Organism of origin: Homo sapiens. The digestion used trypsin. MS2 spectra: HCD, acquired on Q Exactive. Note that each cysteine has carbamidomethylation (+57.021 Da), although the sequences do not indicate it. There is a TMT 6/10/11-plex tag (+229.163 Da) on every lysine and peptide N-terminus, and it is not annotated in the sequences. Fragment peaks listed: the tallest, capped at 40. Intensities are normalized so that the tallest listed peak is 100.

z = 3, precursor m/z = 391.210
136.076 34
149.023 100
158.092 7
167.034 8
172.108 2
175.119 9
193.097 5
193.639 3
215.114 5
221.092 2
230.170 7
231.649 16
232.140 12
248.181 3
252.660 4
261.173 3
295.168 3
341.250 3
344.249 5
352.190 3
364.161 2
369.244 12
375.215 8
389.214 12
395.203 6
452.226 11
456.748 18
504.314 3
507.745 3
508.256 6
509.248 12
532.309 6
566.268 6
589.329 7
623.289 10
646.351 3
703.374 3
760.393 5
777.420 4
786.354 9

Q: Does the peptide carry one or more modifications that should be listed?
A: No modifications to list.

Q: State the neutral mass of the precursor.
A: 1170.608 Da. Working: subtract the proton mass 1.00728 from the m/z, then multiply by 3.

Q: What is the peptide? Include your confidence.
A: {"RYGGGGYGR": "high, 99%"}

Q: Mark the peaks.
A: 136.076: imm. Y, 232.140: y2, 389.214: b6(2+), 509.248: y5, 452.226: y4, 623.289: y7, 175.119: y1, 786.354: y8, 230.170: tag ion, 158.092: y1-NH3, 589.329: b3-NH3, 566.268: y6, 395.203: y3, 532.309: b2-NH3, 193.097: internal-YG-CO, 215.114: y2-NH3, 760.393: b6-NH3, 777.420: b6, 646.351: b4-NH3, 193.639: b1(2+), 703.374: b5-NH3, 352.190: b5-NH3(2+), 295.168: b3-NH3(2+), 221.092: internal-YG

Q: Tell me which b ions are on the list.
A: b1 and b6.

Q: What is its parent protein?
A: Serine/arginine-rich splicing factor 2 (SRSF2, Q01130), residues 109 to 117.

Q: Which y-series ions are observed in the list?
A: y1, y2, y3, y4, y5, y6, y7 and y8.